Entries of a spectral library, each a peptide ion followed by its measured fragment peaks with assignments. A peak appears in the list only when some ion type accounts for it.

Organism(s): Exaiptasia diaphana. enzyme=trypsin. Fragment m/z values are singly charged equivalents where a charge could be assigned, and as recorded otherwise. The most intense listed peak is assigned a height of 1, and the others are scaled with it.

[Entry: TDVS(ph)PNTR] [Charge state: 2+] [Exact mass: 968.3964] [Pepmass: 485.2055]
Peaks
175.119|0.03 y1
187.107|0.03 internal-DV-CO
189.087|0.16 a2
199.071|0.01 b2-H2O
215.102|0.01 internal-DV
217.082|0.36 b2
244.134|0.01 y4++
267.074|0.03 internal-VS(ph)
276.167|0.02 y2
298.140|0.02 b3-H2O
316.150|0.03 b3
385.171|0.07 b4-H3PO4
390.210|0.03 y3
434.681|0.01 y7++
476.198|0.01 p-H2O++
487.262|0.53 y4
556.284|0.38 y5-H3PO4
636.251|0.07 y5-H2O
654.260|0.17 y5
655.352|1.00 y6-H3PO4
753.328|0.17 y6
770.380|0.28 y7-H3PO4
868.359|0.04 y7
Confidence: 0.99

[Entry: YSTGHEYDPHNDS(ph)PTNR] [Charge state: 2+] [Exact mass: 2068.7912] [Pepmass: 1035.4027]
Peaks
110.072|0.09 immonium H
136.076|0.03 immonium Y
167.093|0.02 internal-GH-CO
175.120|0.10 y1
195.089|0.04 internal-GH
267.110|0.04 internal-HE
272.137|0.02 y2-NH3
289.163|0.04 y2
296.136|0.03 internal-TGH
324.132|0.04 internal-GHE
383.168|0.02 internal-STGH
425.179|0.03 internal-TGHE
464.190|0.01 internal-DPHN
469.253|0.02 y4-H2O
470.237|0.02 y4-NH3
487.264|0.35 y4
518.238|0.11 a5
528.224|0.02 b5-H2O
545.201|0.07 internal-HEYD
546.235|0.15 b5
556.286|0.14 y5-H3PO4
647.281|0.06 a6
657.268|0.04 b6-H2O
671.313|0.06 y6-H3PO4
675.276|0.20 b6
785.355|0.09 y7-H3PO4
838.340|0.09 b7
922.415|0.03 y8-H3PO4
935.356|0.11 b8-H2O
953.368|0.48 b8
1019.469|1.00 y9-H3PO4
1099.434|0.03 y9-H2O
1117.449|0.12 y9
1134.499|0.06 y10-H3PO4
1187.487|0.01 b10
1297.561|0.07 y11-H3PO4
1416.550|0.01 b12
1426.604|0.07 y12-H3PO4
1485.565|0.05 b13-H3PO4
1563.661|0.03 y13-H3PO4
1721.726|0.05 y15-H3PO4
Confidence: 0.99